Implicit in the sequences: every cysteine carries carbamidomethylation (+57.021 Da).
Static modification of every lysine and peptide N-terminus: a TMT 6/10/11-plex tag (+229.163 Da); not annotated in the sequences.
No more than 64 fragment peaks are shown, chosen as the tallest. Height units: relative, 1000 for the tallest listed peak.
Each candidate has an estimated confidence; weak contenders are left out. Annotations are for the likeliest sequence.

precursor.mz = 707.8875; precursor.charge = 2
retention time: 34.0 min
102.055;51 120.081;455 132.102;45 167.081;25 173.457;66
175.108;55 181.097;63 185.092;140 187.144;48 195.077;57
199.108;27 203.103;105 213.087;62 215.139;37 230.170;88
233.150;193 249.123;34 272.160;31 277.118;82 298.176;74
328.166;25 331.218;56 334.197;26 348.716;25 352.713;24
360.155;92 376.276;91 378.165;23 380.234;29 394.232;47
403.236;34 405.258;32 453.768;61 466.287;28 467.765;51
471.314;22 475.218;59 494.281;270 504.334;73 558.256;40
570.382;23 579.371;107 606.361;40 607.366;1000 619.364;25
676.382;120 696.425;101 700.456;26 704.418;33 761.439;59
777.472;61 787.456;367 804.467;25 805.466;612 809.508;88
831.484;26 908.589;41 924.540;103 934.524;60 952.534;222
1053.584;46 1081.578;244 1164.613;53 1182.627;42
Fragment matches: 132.102 is y1; 233.150 is y2; 334.197 is y3; 331.218 is b1; 494.281 is b2; 607.366 is b3; 704.418 is b4; 805.466 is b5; 952.534 is b6; 1081.578 is b7; 1182.627 is b8; 215.139 is y2-H2O; 787.456 is b5-H2O; 934.524 is b6-H2O; 1164.613 is b8-H2O; 466.287 is a2; 579.371 is a3; 777.472 is a5; 924.540 is a6; 1053.584 is a7; 175.108 is internal TT-CO; 181.097 is internal PT-H2O; 185.092 is internal TT-H2O; 199.108 is internal PT; 203.103 is internal TT; 249.123 is internal TF; 277.118 is internal FE; 360.155 is internal TFE-H2O; 378.165 is internal TFE; 475.218 is internal PTFE; 102.055 is immonium E; 120.081 is immonium F; 230.170 is intact tag
Top hit: TYLPTFETTI
How sure: very strong
Next best: none found
Modifications: only the fixed ones; Theoretical neutral mass: 1413.7594 Da; Intensity explained: 77%; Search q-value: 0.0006; Organism: Homo sapiens; Observed mass: 1413.760 Da; Order not fixed by the main ion series: none
Probably co-isolated: LAGPQLVQM[Oxidation]FIGDGAK (3+, m/z 707.07): 376.276 is y1; 471.314 is b3; 504.334 is y3; 619.364 is y4; 676.382 is y5; 696.425 is b5; 809.508 is b6

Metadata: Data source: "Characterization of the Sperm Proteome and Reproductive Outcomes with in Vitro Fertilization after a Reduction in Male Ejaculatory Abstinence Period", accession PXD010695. The sample material stems from Homo sapiens. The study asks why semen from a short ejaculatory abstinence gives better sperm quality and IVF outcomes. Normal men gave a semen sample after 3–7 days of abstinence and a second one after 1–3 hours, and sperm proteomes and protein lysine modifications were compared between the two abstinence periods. Sample details: material: sperm from semen; clinical group: normal. The peptides come from proteins digested with trypsin. Measured on Orbitrap Fusion (HCD).